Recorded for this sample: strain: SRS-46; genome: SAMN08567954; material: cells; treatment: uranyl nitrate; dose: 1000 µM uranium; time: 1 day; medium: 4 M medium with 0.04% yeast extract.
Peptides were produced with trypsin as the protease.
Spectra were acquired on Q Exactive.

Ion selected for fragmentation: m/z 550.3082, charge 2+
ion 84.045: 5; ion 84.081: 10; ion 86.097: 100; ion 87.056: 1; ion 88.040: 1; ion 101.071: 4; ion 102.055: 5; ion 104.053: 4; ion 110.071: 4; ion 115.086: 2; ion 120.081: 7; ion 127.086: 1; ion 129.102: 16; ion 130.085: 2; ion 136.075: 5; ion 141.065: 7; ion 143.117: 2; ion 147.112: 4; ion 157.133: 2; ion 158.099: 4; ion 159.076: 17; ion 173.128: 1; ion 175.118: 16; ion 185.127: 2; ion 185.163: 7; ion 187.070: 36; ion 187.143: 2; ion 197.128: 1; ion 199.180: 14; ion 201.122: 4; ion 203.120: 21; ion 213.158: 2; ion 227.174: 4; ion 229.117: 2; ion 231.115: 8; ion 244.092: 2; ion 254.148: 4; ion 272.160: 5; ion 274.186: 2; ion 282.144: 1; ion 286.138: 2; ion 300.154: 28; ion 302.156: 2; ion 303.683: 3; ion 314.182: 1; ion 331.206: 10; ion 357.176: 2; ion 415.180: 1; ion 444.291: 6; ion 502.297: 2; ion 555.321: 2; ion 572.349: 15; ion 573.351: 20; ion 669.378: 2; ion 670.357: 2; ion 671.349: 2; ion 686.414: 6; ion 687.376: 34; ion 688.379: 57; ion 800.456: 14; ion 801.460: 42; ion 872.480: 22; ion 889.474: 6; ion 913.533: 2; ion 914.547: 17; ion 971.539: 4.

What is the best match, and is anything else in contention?
GELIDQLGVR, confident

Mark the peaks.
  84.05 imm(E-H2O)
  86.10 imm(L/I)
  88.04 imm(D)
  101.07 imm(Q)
  102.06 imm(E)
  159.08 a2
  175.12 y1
  187.07 b2
  199.18 int(LI-CO)
  201.12 int(ID-CO)
  227.17 int(LI)
  229.12 int(ID)
  244.09 int(DQ)
  272.16 a3
  274.19 y2
  282.14 b3-H2O
  300.15 b3
  314.18 y3-NH3
  331.21 y3
  357.18 int(IDQ)
  444.29 y4
  555.32 y5-NH3
  572.35 y5
  687.38 y6
  800.46 y7

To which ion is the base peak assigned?
The ion imm(L/I) accounts for m/z 86.097: the immonium ion of leucine or isoleucine.

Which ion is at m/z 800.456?
m/z 800.456: y7, the last 7 residues (IDQLGVR), charge 1+.

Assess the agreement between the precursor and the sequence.
-1.3 ppm, based on a calculated m/z of 550.3089.